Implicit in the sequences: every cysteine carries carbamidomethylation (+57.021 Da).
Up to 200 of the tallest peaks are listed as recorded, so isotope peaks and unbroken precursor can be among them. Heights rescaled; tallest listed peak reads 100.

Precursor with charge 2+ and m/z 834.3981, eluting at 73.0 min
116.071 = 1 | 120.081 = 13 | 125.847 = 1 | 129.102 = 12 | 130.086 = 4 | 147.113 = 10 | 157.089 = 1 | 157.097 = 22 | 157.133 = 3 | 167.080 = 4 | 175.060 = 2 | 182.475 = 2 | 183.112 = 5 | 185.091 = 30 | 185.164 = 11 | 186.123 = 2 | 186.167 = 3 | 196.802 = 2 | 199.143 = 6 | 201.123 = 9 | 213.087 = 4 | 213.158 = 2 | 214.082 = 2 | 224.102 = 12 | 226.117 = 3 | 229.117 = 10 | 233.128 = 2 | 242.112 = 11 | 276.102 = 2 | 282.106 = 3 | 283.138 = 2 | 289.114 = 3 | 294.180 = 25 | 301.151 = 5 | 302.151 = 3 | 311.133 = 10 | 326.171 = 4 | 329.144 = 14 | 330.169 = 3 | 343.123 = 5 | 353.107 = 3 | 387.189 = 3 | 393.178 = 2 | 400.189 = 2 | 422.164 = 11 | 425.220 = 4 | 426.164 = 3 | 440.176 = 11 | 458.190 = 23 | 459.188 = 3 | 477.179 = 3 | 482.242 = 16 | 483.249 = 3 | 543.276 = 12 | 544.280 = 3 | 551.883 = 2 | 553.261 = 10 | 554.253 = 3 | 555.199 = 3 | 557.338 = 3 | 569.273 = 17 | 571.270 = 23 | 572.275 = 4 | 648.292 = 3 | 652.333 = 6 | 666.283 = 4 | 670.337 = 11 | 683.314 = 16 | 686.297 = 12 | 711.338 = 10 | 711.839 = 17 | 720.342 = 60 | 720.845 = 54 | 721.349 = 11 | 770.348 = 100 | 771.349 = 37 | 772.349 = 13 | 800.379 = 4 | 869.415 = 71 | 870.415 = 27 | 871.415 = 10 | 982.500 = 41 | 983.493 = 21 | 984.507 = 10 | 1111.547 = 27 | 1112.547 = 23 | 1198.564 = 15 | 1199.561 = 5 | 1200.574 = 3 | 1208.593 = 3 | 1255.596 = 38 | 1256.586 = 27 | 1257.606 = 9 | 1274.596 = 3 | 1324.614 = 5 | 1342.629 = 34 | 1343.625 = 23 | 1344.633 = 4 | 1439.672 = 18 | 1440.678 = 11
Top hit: LDPSGSELVSNSGMFK
Estimated probability: 0.99
Alternatives: n/a
Chemical formula: C71H114N18O26S | Theoretical neutral mass: 1666.7872 Da | Error: -3.3 ppm | Share of listed intensity explained: 79% | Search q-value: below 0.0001 | From protein: Tyrosine-protein phosphatase YVH1 (YVH1, Q02256) | Position in protein: 193-208 | Taxon: Saccharomyces cerevisiae | Precursor neutral mass: 1666.782 Da | Order taken from the database: L1-D2
Peak labels: [(147.113, "y1"), (294.180, "y2"), (425.220, "y3"), (482.242, "y4"), (569.273, "y5"), (683.314, "y6"), (770.348, "y7"), (869.415, "y8"), (982.500, "y9"), (1111.547, "y10"), (1198.564, "y11"), (1255.596, "y12"), (1342.629, "y13"), (1439.672, "y14"), (720.342, "y14^2"), (229.117, "b2"), (326.171, "b3"), (686.297, "b7"), (129.102, "y1-H2O"), (130.086, "y1-NH3"), (666.283, "y6-NH3"), (1324.614, "y13-H2O"), (711.338, "y14-H2O^2"), (201.123, "a2"), (157.097, "internal-PS-CO"), (167.080, "internal-PS-H2O"), (185.091, "internal-PS"), (185.164, "internal-LV-CO"), (213.087, "internal-DP"), (213.158, "internal-LV"), (224.102, "internal-PSG-H2O"), (242.112, "internal-PSG"), (276.102, "internal-SGM"), (283.138, "internal-VSN-H2O"), (289.114, "internal-SNS"), (301.151, "internal-VSN"), (329.144, "internal-PSGS"), (387.189, "internal-GSEL"), (571.270, "internal-PSGSEL"), (120.081, "immonium F"), (186.167, "internal-LV-CO M+1"), (483.249, "y4 M+1"), (572.275, "internal-PSGSEL M+1"), (711.839, "y14-H2O^2 M+1"), (720.845, "y14^2 M+1"), (721.349, "y14^2 M+2"), (771.349, "y7 M+1"), (772.349, "y7 M+2"), (870.415, "y8 M+1"), (871.415, "y8 M+2"), (1112.547, "y10 M+1"), (1199.561, "y11 M+1"), (1200.574, "y11 M+2"), (1343.625, "y13 M+1"), (1344.633, "y13 M+2"), (1440.678, "y14 M+1")]

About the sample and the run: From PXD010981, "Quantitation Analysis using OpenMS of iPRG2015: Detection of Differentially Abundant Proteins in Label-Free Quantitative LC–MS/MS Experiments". Sample: Saccharomyces cerevisiae. Sample details: strain: S288c (ATCC 204508); material: tryptic digest of whole cells with spiked-in protein digests; spike-in mixture: sample 1. Proteins were proteolysed with trypsin. The peptide ions were fragmented by HCD; the mass spectrometer was Q Exactive.